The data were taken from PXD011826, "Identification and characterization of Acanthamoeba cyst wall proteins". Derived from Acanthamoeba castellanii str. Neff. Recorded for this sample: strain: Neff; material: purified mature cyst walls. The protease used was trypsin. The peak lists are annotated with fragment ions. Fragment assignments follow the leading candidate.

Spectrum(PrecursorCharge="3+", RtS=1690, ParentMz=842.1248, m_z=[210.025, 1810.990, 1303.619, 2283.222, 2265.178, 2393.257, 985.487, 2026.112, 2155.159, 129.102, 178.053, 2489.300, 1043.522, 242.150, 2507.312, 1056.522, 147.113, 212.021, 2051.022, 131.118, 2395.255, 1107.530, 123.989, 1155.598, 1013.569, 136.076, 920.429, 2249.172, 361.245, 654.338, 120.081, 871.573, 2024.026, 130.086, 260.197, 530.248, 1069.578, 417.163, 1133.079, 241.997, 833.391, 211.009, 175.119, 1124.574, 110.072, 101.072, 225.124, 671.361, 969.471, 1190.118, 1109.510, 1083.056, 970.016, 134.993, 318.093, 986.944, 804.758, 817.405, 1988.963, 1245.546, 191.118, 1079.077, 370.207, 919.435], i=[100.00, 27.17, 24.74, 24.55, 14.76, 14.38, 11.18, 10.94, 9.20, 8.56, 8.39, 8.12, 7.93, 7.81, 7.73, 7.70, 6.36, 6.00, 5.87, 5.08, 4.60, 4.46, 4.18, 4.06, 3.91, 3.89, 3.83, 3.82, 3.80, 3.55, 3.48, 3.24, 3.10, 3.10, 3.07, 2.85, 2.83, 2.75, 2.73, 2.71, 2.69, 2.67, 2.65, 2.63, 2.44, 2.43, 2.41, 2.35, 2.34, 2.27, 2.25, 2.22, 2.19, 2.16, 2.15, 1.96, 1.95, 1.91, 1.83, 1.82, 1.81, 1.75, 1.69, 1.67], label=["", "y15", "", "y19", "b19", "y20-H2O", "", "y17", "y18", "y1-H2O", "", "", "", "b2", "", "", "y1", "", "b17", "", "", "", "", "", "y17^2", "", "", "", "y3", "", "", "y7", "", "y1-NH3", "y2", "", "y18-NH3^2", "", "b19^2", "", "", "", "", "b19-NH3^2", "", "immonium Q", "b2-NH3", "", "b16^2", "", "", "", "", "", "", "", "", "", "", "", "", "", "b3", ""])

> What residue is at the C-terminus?
Lysine, K.

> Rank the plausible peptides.
LQQESKPEQIEDLDRQIITLK, 0.99

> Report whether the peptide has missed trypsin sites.
1 altogether: after R15.

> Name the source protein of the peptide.
ATPase with chaperone activity, putative (ACA1_369850, L8GZ67), residues 302 to 322.

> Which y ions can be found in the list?
y1, y2, y3, y7, y15, y17, y18 and y19.